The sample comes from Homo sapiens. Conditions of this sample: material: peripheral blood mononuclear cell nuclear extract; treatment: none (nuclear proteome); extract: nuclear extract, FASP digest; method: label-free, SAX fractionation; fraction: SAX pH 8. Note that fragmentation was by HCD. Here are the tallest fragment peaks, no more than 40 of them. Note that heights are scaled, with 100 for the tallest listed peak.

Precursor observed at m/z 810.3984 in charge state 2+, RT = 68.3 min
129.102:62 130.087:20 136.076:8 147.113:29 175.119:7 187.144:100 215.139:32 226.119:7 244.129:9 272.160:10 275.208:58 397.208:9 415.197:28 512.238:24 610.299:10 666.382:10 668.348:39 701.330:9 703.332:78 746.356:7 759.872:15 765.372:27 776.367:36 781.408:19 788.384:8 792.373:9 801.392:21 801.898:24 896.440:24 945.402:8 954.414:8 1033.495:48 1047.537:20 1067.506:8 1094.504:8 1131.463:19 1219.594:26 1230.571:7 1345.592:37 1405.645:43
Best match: TIGESVHDDLYDKK
Est. probability: 0.99
Calculated mass: 1618.7839 Da; Precursor error: -1.0 ppm; Share of listed intensity explained: 73%; From protein: Pre-rRNA-processing protein TSR1 homolog (TSR1, Q2NL82); Protein positions: 449-462
Annotation: 129.102: y1-H2O, 130.087: y1-NH3, 136.076: Imm-Y, 147.113: y1, 187.144: a2, 215.139: b2, 244.129: DK internal, 272.160: b3, 275.208: y2, 610.299: y10^2+, 666.382: y5, 703.332: y12^2+, 759.872: y13^2+, 781.408: y6, 801.392: precursor-H2O^2+, 801.898: precursor-H2O^2+ isotope, 896.440: y7, 954.414: b9, 1033.495: y8, 1067.506: b10, 1219.594: y10, 1230.571: b11, 1345.592: b12, 1405.645: y12